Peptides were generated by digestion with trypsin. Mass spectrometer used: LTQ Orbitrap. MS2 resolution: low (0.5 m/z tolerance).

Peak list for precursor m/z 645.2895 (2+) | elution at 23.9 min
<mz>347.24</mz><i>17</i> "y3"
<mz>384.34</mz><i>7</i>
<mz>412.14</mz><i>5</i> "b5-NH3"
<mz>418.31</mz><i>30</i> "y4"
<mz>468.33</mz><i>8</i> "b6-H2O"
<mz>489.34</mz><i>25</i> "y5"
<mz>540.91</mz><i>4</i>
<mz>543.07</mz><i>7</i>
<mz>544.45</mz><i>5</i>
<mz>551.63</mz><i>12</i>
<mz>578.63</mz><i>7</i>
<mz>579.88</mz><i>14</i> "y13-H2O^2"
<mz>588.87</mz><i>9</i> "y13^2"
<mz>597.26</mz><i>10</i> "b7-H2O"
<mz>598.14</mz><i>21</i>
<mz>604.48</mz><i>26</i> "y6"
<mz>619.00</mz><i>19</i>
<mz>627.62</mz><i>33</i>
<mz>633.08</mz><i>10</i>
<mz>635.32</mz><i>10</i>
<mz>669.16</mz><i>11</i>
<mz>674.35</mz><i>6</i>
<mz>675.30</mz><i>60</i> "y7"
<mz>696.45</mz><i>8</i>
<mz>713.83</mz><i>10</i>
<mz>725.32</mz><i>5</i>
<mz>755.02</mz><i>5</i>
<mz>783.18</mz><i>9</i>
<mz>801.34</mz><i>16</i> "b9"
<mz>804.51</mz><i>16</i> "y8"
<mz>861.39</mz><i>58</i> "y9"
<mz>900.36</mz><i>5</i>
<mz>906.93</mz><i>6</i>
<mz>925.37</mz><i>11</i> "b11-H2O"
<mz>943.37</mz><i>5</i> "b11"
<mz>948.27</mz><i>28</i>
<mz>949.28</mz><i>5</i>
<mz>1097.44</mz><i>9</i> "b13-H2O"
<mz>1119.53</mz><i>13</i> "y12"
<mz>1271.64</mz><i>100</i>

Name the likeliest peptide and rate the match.
LGGNSGEADAAGDR
Confidence in the match: 0.99

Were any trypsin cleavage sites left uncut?
No.

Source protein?
Major ampullate spidroin 1D variant 1 (MaSp1D1, A0A8X6QZ34), residues 240 to 253.

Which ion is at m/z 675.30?
m/z 675.30, ion y7, the last 7 residues (ADAAGDR), charge 1+.